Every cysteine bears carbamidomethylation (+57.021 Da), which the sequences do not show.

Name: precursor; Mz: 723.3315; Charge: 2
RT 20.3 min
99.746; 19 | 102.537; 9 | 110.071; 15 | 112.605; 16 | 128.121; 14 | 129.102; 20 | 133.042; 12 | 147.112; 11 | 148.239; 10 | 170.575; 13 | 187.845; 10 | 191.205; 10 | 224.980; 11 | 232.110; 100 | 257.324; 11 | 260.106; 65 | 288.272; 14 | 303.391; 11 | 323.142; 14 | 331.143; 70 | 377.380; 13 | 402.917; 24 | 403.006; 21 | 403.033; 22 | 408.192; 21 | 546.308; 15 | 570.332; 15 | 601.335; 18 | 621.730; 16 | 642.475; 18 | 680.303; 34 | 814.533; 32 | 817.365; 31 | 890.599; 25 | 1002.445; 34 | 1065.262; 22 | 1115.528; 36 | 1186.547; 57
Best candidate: CVAINAHGQSTCK (99%)
Modifications: only the fixed ones
Formula: C57H96N20O20S2
Theoretical neutral mass: 1444.6551 Da
Precursor error: -4.6 ppm
Explained intensity: 50%
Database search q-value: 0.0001
Measured neutral mass: 1444.648 Da
Order not shown by the fragments: C1-V2, N5-A6, G8-S10, T11-C12
Peaks accounted for:
147.112 y1
408.192 y3
680.303 y6
817.365 y7
1002.445 y9
1115.528 y10
260.106 b2
331.143 b3
129.102 y1-H2O
133.042 a1
232.110 a2
110.071 immonium H

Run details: Derived from Schistosoma mansoni. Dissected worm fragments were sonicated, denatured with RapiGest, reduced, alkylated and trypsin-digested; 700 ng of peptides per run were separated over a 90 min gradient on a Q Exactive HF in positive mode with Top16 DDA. Digestion was done with trypsin. Source instrument: Q Exactive HF.